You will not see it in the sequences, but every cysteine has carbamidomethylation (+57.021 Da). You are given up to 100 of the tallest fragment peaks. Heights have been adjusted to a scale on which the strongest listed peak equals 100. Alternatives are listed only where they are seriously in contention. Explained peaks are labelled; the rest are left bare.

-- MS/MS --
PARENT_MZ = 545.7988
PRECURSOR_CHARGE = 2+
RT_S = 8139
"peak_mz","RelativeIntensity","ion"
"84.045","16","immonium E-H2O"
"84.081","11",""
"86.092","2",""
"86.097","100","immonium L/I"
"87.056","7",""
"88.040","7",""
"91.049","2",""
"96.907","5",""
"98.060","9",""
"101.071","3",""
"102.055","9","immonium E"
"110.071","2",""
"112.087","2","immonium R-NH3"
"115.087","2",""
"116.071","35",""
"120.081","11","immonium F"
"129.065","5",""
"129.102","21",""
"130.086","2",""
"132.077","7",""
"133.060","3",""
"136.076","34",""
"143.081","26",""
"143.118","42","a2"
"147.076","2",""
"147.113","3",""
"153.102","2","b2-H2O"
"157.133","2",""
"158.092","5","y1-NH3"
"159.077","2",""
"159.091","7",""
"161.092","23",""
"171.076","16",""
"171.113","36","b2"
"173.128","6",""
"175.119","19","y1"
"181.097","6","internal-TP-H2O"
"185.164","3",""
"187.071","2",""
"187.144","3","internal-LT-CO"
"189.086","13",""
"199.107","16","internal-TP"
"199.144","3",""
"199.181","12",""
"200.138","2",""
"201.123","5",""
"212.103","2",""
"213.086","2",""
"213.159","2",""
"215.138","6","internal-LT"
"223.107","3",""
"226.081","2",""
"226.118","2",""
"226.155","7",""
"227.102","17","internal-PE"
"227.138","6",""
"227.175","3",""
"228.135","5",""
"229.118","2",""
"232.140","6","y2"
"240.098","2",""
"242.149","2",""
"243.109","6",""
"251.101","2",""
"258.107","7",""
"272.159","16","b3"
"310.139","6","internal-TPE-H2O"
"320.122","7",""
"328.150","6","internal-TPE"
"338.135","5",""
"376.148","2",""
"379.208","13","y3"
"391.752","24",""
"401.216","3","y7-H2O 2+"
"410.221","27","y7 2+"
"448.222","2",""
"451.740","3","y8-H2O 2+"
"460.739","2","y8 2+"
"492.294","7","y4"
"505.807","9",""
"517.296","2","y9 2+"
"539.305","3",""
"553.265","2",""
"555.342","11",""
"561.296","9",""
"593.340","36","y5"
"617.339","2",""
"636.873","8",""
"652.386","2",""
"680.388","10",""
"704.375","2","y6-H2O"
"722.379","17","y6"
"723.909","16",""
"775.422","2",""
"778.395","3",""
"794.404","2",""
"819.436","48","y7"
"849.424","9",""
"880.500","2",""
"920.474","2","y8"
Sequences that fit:
1. GLTPETIFGR | 99%
Mods: none; Order taken from the database: none

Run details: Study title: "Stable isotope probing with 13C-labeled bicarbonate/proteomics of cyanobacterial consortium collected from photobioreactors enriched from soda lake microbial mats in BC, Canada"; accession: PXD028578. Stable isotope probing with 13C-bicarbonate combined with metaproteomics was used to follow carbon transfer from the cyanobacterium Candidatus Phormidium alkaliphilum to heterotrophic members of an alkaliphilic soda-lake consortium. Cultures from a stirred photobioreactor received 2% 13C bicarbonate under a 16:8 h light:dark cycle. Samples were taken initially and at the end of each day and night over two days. Sample details: organism: cyanobacterial consortium (Candidatus Phormidium alkaliphilum with heterotrophic bacteria); material: cell pellet; treatment: 13C-bicarbonate (2% 13C); setting: stirred photobioreactor, 16:8 h light:dark. The proteins underwent trypsin digestion. Precursors were fragmented using HCD; instrument: Q Exactive.